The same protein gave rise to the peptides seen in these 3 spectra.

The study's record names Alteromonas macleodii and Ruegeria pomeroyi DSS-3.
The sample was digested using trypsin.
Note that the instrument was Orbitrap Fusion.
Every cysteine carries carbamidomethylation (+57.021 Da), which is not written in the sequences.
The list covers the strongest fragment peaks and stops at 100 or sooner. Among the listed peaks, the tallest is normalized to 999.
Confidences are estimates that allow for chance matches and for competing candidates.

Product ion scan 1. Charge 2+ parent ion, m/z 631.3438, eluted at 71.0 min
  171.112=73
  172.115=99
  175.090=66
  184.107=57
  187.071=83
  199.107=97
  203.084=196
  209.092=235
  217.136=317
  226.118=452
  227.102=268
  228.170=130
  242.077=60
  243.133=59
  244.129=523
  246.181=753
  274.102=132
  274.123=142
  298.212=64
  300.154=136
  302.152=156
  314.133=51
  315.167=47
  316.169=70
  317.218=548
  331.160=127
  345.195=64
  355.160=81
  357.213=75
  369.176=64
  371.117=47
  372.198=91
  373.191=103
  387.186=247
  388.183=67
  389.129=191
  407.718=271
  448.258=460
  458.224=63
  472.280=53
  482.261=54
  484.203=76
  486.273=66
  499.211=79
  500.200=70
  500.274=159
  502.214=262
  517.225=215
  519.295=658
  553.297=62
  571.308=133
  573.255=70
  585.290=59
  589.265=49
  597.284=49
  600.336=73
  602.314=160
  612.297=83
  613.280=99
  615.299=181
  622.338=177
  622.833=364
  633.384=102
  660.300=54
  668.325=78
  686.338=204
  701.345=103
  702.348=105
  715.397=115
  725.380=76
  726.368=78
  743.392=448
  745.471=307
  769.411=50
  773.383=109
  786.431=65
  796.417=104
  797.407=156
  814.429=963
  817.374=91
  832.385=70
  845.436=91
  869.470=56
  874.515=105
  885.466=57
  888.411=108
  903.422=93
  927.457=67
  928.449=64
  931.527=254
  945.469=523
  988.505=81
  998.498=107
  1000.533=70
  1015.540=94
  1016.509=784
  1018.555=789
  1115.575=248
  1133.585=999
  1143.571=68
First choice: KDSGELIAMAVK
Probability: 0.99
Other contenders: none
Fragment assignments: 1133.59 -> y11 | 814.43 -> b8 | 1018.56 -> y10 | 1016.51 -> b10 | 246.18 -> y2 | 519.30 -> y5 | 317.22 -> y3 | 244.13 -> b2 | 945.47 -> b9 | 448.26 -> y4 | 226.12 -> b2-18 | 743.39 -> b7 | 622.83 -> prec-17^2 | 407.72 -> b8^2 | 227.10 -> b2-17 | 931.53 -> y9 | 1115.58 -> b11 | 387.19 -> int(SGEL) | 517.23 -> b5 | 203.08 -> int(AM) | 389.13 -> int(DSGE) | 622.34 -> prec-18^2 | 797.41 -> b8-17 | 274.12 -> int(AMA) | 300.15 -> int(GEL) | 274.10 -> int(SGE) | 228.17 -> y2-18 | 331.16 -> b3 | 715.40 -> a7 | 998.50 -> b10-18 | 796.42 -> b8-18 | 373.19 -> int(AMAV) | 613.28 -> b6-17 | 372.20 -> b7^2 | 612.30 -> b6-18 | 187.07 -> int(GE) | 499.21 -> b5-18 | 726.37 -> b7-17 | 725.38 -> b7-18 | 171.11 -> int(AV) | 500.20 -> b5-17 | 316.17 -> int(IAM) | 927.46 -> b9-18 | 388.18 -> b4 | 175.09 -> int(AM-28) | 786.43 -> a8 | 298.21 -> int(LIA) | 928.45 -> b9-17 | 243.13 -> int(EL) | 314.13 -> b3-17
Further peaks fit a co-eluting peptide: MIGLTGSPEQVK/2 at m/z 630.34, with 302.15 -> b3 | 600.34 -> y5 | 845.44 -> y8 | 1015.54 -> y10

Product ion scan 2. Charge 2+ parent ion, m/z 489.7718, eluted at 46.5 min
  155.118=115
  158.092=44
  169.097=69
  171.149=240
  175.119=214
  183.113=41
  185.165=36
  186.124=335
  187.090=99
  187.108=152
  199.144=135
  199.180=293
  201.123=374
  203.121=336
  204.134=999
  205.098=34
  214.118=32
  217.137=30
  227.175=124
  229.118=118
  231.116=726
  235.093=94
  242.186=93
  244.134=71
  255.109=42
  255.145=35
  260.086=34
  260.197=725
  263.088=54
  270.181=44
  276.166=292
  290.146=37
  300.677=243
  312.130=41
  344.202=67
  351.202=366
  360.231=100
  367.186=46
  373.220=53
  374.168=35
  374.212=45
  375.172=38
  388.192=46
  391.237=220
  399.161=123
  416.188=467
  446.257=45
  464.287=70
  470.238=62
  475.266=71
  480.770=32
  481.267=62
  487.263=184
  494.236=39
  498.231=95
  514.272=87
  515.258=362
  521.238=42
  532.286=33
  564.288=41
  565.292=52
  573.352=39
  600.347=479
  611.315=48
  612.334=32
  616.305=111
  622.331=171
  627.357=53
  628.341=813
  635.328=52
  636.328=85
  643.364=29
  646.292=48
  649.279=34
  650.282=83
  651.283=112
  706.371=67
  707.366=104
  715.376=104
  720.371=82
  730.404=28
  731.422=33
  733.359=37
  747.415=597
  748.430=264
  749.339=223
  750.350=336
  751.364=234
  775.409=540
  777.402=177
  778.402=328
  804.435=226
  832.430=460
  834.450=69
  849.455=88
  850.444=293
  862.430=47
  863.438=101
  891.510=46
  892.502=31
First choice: SGDRVLFGK
Probability: 0.99
Other contenders: none
Fragment assignments: 204.13 -> y2 | 628.34 -> b6 | 747.42 -> a7 | 775.41 -> b7 | 600.35 -> a6 | 416.19 -> b4 | 832.43 -> b8 | 351.20 -> y3 | 515.26 -> b5 | 186.12 -> y2-18 | 804.44 -> a8 | 487.26 -> a5 | 187.11 -> y2-17 | 399.16 -> b4-17 | 360.23 -> y6^2 | 498.23 -> b5-17 | 464.29 -> y4 | 611.32 -> b6-17 | 891.51 -> y8 | 388.19 -> a4 | 446.26 -> y8^2 | 260.09 -> b3 | 480.77 -> prec-18^2

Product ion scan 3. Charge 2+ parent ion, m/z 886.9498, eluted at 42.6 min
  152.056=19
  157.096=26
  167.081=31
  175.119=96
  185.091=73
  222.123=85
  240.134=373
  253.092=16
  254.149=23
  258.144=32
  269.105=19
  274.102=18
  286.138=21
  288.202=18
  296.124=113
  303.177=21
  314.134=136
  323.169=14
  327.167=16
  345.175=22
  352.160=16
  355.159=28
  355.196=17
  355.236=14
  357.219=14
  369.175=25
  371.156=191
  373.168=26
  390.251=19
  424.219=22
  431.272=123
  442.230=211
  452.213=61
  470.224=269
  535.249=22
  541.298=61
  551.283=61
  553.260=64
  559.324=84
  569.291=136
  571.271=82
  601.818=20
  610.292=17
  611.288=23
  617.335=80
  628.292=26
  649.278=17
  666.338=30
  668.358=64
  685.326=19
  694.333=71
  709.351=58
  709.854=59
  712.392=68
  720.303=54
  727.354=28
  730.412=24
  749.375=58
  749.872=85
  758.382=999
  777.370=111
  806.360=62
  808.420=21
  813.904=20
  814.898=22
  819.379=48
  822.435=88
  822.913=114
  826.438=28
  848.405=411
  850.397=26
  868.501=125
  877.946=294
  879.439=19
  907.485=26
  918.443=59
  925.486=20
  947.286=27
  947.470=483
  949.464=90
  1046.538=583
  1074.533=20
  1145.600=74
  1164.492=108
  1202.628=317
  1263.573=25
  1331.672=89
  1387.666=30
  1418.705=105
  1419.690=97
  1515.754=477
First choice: EKPSEGVVVACGEGARK
Probability: 0.99
Other contenders: none
Fragment assignments: 758.38 -> y15^2 | 1046.54 -> y10 | 947.47 -> y9 | 1515.75 -> y15 | 848.41 -> y8 | 240.13 -> b2-18 | 1202.63 -> y12 | 877.95 -> prec-18^2 | 470.22 -> int(PSEGV) | 442.23 -> b4 | 371.16 -> int(PSEG) | 569.29 -> int(PSEGVV) | 314.13 -> int(PSE) | 431.27 -> y4 | 296.12 -> int(PSE-18) | 777.37 -> y7 | 1418.71 -> y14 | 1331.67 -> y13 | 822.44 -> y16^2 | 749.87 -> y15-17^2 | 571.27 -> b5 | 617.34 -> y6 | 1145.60 -> y11 | 185.09 -> int(PS) | 553.26 -> b5-18 | 709.85 -> y14^2 | 709.35 -> b7-18 | 749.38 -> y15-18^2 | 258.14 -> b2 | 167.08 -> int(PS-18) | 666.34 -> y13^2 | 727.35 -> b7 | 628.29 -> b6 | 157.10 -> int(GV) | 907.49 -> b9-18 | 424.22 -> b4-18 | 808.42 -> b8-18 | 286.14 -> int(EGV) | 813.90 -> b16^2 | 601.82 -> y12^2 | 274.10 -> int(SEG) | 355.20 -> b3 | 355.24 -> int(GVVV)

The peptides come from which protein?
Co-chaperonin GroES (groES, Q5LV16, Ruegeria pomeroyi).

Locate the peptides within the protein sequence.
EKPSEGVVVACGEGARK (33-49), KDSGELIAMAVK (49-60), SGDRVLFGK (61-69).

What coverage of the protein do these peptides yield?
Coverage by residue: 37 of 95 (39%).